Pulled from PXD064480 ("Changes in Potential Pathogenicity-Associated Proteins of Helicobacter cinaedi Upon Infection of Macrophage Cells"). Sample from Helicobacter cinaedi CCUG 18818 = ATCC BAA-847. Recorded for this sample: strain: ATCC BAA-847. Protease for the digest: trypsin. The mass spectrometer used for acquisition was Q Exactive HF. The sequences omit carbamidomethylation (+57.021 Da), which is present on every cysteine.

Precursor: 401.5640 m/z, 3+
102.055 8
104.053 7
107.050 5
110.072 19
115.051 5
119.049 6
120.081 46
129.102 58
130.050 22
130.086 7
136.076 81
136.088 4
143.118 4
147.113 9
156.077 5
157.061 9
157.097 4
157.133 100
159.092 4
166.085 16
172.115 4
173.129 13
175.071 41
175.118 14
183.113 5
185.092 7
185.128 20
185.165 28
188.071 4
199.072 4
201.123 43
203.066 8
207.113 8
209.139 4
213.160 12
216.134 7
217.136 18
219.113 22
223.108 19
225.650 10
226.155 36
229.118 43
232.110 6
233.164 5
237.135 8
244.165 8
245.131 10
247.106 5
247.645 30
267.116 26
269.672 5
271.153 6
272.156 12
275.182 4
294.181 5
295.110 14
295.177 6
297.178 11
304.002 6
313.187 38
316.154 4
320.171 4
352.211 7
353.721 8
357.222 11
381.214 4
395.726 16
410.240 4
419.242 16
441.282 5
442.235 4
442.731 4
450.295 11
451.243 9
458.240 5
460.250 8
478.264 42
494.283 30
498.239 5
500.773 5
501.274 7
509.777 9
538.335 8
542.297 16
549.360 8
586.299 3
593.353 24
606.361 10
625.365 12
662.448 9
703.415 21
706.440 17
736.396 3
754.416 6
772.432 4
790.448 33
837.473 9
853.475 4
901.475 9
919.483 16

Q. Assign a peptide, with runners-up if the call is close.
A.
  ALVESPKPSKF	99%

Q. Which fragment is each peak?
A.
102.055,E immonium
120.081,F immonium
157.133,a2
166.085,y1
185.128,b2
294.181,y2
295.177,internal SPK-18
313.187,internal SPK
352.211,y6^2
381.214,y3
395.726,y7^2
410.240,internal SPKP
441.282,internal KPSK
451.243,y8-18^2
460.250,y8^2
478.264,y4
500.773,y9-18^2
501.274,y9-17^2
509.777,y9^2
538.335,internal PKPSK
606.361,y5
703.415,y6
772.432,y7-18
790.448,y7
901.475,y8-18
919.483,y8

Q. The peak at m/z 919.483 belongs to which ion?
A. The annotation at m/z 919.483 is y8, which stands for the last 8 residues (ESPKPSKF), charge 1+.